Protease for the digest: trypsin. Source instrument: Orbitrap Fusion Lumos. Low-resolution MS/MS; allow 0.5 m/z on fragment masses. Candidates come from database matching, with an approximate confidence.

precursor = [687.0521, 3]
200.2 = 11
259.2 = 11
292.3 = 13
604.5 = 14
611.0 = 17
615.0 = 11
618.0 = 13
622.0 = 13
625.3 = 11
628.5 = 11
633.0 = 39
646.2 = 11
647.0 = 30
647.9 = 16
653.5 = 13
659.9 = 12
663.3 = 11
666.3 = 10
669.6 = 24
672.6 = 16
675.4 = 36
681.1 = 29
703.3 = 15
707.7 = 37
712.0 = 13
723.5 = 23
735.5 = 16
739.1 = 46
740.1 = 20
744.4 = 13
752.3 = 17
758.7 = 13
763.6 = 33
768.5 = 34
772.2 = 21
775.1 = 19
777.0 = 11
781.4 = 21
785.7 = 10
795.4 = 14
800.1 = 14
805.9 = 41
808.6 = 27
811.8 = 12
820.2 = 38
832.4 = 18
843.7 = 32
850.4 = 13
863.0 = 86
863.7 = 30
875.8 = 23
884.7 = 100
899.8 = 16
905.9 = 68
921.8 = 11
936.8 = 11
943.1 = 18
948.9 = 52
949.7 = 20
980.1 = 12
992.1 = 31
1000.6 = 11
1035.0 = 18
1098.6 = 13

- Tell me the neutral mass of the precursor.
  Mass (neutral) 2058.134 Da, computed as (m/z − 1.00728) × 3.

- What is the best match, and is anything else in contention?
  YKELGEKLSQDPNIIIAK
Certainty: very high
Other possibilities: n/a

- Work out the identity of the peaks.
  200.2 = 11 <y2-H2O>
259.2 = 11 <none>
292.3 = 13 <b2>
604.5 = 14 <none>
611.0 = 17 <none>
615.0 = 11 <b16+++>
618.0 = 13 <none>
622.0 = 13 <none>
625.3 = 11 <none>
628.5 = 11 <none>
633.0 = 39 <y17+++>
646.2 = 11 <none>
647.0 = 30 <none>
647.9 = 16 <none>
653.5 = 13 <y6-H2O>
659.9 = 12 <none>
663.3 = 11 <none>
666.3 = 10 <none>
669.6 = 24 <none>
672.6 = 16 <none>
675.4 = 36 <none>
681.1 = 29 <prec-H2O+++>
703.3 = 15 <b6-NH3>
707.7 = 37 <none>
712.0 = 13 <none>
723.5 = 23 <none>
735.5 = 16 <none>
739.1 = 46 <none>
740.1 = 20 <none>
744.4 = 13 <none>
752.3 = 17 <b13++>
758.7 = 13 <none>
763.6 = 33 <y14++>
768.5 = 34 <y7>
772.2 = 21 <none>
775.1 = 19 <none>
777.0 = 11 <none>
781.4 = 21 <none>
785.7 = 10 <none>
795.4 = 14 <none>
800.1 = 14 <none>
805.9 = 41 <none>
808.6 = 27 <b14++>
811.8 = 12 <none>
820.2 = 38 <y15++>
832.4 = 18 <none>
843.7 = 32 <none>
850.4 = 13 <none>
863.0 = 86 <none>
863.7 = 30 <none>
875.8 = 23 <none>
884.7 = 100 <y16++>
899.8 = 16 <none>
905.9 = 68 <none>
921.8 = 11 <b16++>
936.8 = 11 <none>
943.1 = 18 <none>
948.9 = 52 <y17++>
949.7 = 20 <none>
980.1 = 12 <none>
992.1 = 31 <none>
1000.6 = 11 <none>
1035.0 = 18 <none>
1098.6 = 13 <y10>

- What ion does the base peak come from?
  m/z 884.7 is assigned as y16++, that is, the last 16 residues (ELGEKLSQDPNIIIAK), charge 2+.

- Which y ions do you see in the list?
  y7, y10, y14, y15, y16 and y17.